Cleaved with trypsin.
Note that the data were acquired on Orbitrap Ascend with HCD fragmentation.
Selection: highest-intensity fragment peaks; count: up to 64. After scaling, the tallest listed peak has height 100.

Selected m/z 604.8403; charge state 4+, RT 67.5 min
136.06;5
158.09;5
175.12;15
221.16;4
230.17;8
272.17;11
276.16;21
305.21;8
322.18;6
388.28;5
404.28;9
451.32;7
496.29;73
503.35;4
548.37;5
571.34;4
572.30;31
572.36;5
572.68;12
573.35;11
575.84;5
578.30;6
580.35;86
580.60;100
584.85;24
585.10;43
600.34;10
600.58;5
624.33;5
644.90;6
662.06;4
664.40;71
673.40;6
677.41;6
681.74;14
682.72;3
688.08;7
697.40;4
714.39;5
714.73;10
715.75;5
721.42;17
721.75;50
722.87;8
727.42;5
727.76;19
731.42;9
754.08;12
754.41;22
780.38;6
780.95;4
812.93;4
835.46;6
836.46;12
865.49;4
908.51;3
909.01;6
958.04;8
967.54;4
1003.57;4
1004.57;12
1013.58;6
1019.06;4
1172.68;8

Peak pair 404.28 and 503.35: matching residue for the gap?
They sit 99.07 apart, and that matches valine (V) (residue mass 99.07).

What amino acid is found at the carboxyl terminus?
Arginine, i.e. R.

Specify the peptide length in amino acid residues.
Its length is 16 residues.

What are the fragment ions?
158.09 -> y1-NH3 | 175.12 -> y1 | 276.16 -> y2 | 305.21 -> whole tag | 404.28 -> b1 | 496.29 -> y6++ | 503.35 -> b2 | 573.35 -> b8++ | 580.35 -> parent-H3PO4++++ | 580.60 -> parent-H3PO4++++ M+1 | 600.34 -> parent-H2O++++ | 600.58 -> parent-NH3++++ | 664.40 -> b10-H3PO4++ | 677.41 -> b4 | 908.51 -> y14-H3PO4++ | 909.01 -> y14-H3PO4++ M+1 | 958.04 -> y15-H3PO4++

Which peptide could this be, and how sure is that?
[TMTpro]-VVSSVNVRLS[Phospho]PGK[TMTpro]ETR (98%)

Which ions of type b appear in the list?
b1, b2, b4 and b8.

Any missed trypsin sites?
The missed-cleavage count is 2, with no cut after R8 and K13.

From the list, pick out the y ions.
y1, y2 and y6.

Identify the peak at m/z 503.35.
It is b2 at m/z 503.35: the first 2 residues (VV), charge 1+.